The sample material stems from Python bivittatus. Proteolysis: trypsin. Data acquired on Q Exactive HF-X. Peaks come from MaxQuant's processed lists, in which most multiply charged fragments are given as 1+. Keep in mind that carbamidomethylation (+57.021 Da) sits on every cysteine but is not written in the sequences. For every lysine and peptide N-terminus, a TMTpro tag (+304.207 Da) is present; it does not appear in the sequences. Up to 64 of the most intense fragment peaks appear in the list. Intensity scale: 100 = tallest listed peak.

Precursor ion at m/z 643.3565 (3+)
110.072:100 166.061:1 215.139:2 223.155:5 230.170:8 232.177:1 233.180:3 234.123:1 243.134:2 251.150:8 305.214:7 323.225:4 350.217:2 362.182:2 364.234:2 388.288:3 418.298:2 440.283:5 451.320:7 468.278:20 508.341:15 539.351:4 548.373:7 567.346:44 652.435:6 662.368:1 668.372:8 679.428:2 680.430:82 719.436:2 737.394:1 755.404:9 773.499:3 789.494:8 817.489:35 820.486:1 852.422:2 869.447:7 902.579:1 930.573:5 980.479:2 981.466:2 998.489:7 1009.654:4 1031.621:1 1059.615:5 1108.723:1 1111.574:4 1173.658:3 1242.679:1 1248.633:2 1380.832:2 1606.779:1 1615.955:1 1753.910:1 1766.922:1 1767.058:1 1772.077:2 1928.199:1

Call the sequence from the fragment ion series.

For precursor m/z 643.3565 and charge 3+: neutral mass 1927.048 Da.

From the C-terminus, the y series, with water plus one proton (19.018) as its origin:
y1 451.320: +432.302 = K(+304.21)
y2 508.341: +57.021 = G
y3 668.372: +160.031 = C(+57.02)
y4 755.404: +87.032 = S
y5 869.447: +114.043 = N
y6 998.489: +129.042 = E
y7 1111.574: +113.085 = L/I
y8 1248.633: +137.059 = H
Difference between MH+ and the last y ion: 679.42 = unidentified residues

The b-ion series, read from the N-terminus, with a start of 1.007 (one proton):
b1 468.278: +467.271 = Y with the terminal +304.21
b2 567.346: +99.068 = V
b3 680.430: +113.084 = L/I
b4 817.489: +137.059 = H
b5 930.573: +113.084 = L/I
b6 1059.615: +129.042 = E
b7 1173.658: +114.043 = N

Sequence matched: YVLHLENSCGK (theoretical mass 1927.048 Da). These steps cannot tell L from I.

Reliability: high
Ions assigned:
110.072 immonium H
680.430 b3+
567.346 b2+
817.489 b4+
468.278 b1+
508.341 y2+
755.404 y4+
668.372 y3+
251.150 int LH
789.494 a4+
869.447 y5+
305.214 intact tag
998.489 y6+
451.320 y1+
652.435 a3+
930.573 b5+
440.283 a1+
223.155 int LH-CO
1059.615 b6+
539.351 a2+
1111.574 y7+
1173.658 b7+
350.217 int VLH
981.466 y6-NH3+
243.134 int LE
215.139 int LE-CO
1248.633 y8+
980.479 y6-H2O+
852.422 y5-NH3+
364.234 int LHL
1031.621 a6+
902.579 a5+
737.394 y4-H2O+
1242.679 b8-H2O+